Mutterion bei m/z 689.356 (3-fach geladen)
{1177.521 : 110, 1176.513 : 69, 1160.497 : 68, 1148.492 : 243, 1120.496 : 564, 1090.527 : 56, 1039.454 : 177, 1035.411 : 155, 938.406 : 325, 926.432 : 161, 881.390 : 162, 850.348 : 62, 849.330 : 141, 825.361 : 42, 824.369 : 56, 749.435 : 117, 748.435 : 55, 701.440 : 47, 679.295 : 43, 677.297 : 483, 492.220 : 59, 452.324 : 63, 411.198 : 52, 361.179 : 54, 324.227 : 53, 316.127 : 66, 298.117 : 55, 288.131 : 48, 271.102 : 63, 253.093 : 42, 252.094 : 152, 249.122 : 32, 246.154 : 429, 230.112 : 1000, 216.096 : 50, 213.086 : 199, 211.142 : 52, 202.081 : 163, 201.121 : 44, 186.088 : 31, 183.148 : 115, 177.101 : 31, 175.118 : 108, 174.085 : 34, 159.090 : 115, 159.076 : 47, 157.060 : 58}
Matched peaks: 175.118: y(1); 246.154: y(2); 361.179: y(3); 492.220: y(4); 677.297: y(6); 824.369: y(7); 881.390: y(8); 938.406: y(9); 1039.454: y(10); 316.127: b(2); 298.117: b(2)-H2O; 411.198: b(3)-H2O; 749.435: b(6)-H2O; 288.131: a(2); 216.096: int. TGG; 324.227: int. PIL; 159.090: imm W
Candidate sequences: {"EWIKPILFTGGFGQMDAR": 0.99}
Chemical formula: C96H144N24O25S
Theoretical neutral mass: 2065.0455 Da
Intensity explained: 38%

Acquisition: For digestion, trypsin was used. Acquired on Q Exactive.